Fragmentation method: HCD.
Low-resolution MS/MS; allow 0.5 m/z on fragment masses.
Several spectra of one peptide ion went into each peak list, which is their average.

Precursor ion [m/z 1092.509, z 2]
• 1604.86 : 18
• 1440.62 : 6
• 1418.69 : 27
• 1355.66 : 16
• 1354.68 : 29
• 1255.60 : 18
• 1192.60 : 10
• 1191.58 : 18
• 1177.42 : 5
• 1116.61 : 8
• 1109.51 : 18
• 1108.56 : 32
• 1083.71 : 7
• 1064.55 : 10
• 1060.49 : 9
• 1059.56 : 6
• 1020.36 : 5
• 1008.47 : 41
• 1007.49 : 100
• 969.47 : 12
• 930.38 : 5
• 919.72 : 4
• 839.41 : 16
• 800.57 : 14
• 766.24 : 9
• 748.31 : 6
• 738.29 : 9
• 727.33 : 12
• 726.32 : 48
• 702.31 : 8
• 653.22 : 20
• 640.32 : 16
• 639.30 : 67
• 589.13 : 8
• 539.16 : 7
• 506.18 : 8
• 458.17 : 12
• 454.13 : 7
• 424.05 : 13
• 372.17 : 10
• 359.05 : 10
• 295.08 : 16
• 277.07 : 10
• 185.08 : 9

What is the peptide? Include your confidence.
* FM[Oxidation]ENDIYM[Oxidation]TPALSPGGGPVR - 99%

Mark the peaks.
277.07 b2-H2O | 295.08 b2 | 424.05 b3 | 639.30 y7 | 640.32 y7+i | 653.22 b5 | 726.32 y8 | 727.33 y8+i | 738.29 a6 | 748.31 b6-H2O | 766.24 b6 | 839.41 y9 | 1007.49 y11 | 1008.47 y11+i | 1083.71 p-H2O(2+) | 1108.56 y12 | 1109.51 y12+i | 1177.42 b9 | 1255.60 y13 | 1418.69 y14 | 1440.62 b12-H2O

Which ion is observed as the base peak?
m/z 1007.49 is assigned as y11, that is, the last 11 residues (PALSPGGGPVR), charge 1+.

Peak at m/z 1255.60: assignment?
mz=1255.60; ion=y13; description=the last 13 residues (MTPALSPGGGPVR), charge 1+

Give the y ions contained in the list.
y7, y8, y9, y11, y12, y13 and y14.